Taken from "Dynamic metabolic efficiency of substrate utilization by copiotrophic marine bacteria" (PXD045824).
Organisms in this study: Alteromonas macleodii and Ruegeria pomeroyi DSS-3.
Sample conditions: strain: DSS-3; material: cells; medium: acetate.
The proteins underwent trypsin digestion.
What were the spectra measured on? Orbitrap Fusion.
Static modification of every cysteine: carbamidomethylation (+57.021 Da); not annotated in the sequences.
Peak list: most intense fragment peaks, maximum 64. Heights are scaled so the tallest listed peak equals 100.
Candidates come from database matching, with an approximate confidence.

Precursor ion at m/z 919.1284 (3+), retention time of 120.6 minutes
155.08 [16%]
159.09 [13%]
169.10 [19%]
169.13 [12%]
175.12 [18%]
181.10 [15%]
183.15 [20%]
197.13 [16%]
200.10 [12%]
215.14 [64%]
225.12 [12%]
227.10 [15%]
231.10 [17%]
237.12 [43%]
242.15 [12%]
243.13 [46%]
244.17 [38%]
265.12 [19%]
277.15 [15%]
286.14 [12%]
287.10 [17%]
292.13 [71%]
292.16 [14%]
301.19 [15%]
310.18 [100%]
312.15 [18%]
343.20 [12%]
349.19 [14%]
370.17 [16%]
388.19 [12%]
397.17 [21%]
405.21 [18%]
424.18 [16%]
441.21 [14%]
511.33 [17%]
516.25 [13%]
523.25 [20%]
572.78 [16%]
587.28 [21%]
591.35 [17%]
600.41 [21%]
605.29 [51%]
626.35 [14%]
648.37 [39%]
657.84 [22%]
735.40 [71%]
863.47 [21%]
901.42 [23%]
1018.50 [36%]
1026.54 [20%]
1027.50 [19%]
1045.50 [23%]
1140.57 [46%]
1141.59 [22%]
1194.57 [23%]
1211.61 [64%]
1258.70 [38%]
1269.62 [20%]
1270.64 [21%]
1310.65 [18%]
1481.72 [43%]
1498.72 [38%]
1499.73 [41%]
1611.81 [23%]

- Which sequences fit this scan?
  ELYQAPASNAVLGMVANYQSGPAIYK, confident

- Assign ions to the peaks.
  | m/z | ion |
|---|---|
| 155.08 | int. GP |
| 169.10 | int. AP |
| 200.10 | int. QA |
| 215.14 | a(2) |
| 225.12 | b(2)-H2O |
| 243.13 | b(2) |
| 277.15 | int. LY |
| 292.13 | int. YQ |
| 310.18 | y(2) |
| 370.17 | int. PASN |
| 388.19 | b(3)-H2O |
| 405.21 | int. LYQ |
| 516.25 | b(4)-H2O |
| 587.28 | b(5)-H2O |
| 591.35 | y(5) |
| 605.29 | b(5) |
| 648.37 | y(6) |
| 735.40 | y(7) |
| 863.47 | y(8) |
| 1018.50 | y(20)-H2O 2+ |
| 1026.54 | y(9) |
| 1045.50 | b(10) |
| 1140.57 | y(10) |
| 1194.57 | y(11)-NH3 |
| 1211.61 | y(11) |
| 1310.65 | y(12) |
| 1481.72 | y(14)-NH3 |
| 1498.72 | y(14) |
| 1499.73 | y(14) isotope |
| 1611.81 | y(15) |

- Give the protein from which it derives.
  Branched-chain amino acid ABC transporter, periplasmic branched-chain amino acid-binding protein (SPOA0300, Q5LKS9, Ruegeria pomeroyi), residues 136 to 161.

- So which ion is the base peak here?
  m/z 310.18 corresponds to y(2), i.e. the last 2 residues (YK), charge 1+.